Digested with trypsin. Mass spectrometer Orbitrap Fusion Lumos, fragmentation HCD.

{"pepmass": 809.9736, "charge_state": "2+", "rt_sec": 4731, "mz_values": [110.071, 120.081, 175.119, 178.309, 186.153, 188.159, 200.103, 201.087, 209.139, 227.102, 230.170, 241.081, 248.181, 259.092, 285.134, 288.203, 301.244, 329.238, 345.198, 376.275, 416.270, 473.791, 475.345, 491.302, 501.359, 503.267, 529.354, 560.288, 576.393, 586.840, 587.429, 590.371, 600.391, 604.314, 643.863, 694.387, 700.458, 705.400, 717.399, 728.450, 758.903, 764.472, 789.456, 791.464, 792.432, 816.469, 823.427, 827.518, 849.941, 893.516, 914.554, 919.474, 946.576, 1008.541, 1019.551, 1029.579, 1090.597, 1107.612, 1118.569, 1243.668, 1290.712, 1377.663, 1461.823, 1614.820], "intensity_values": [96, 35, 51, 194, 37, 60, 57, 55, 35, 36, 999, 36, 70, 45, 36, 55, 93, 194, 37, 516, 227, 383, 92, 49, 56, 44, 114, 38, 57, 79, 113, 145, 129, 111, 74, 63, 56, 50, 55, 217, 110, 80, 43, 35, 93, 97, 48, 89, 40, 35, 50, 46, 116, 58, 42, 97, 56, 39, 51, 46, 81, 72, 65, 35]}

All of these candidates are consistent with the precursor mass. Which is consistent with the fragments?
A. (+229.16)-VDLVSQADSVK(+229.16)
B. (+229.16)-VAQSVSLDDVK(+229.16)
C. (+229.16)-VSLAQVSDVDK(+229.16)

The answer is C, (+229.16)-VSLAQVSDVDK(+229.16).

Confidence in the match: 0.99
Identified fragments:
intact tag	230.170
a1	301.244
b1	329.238
y1	376.275
b2	416.270
y2	491.302
a3	501.359
b3	529.354
y3	590.371
b4	600.391
a5	700.458
y4	705.400
b5	728.450
y5	792.432
b6	827.518
b7	914.554
y7	1019.551
b8	1029.579
y8	1090.597
b10	1243.668
y10	1290.712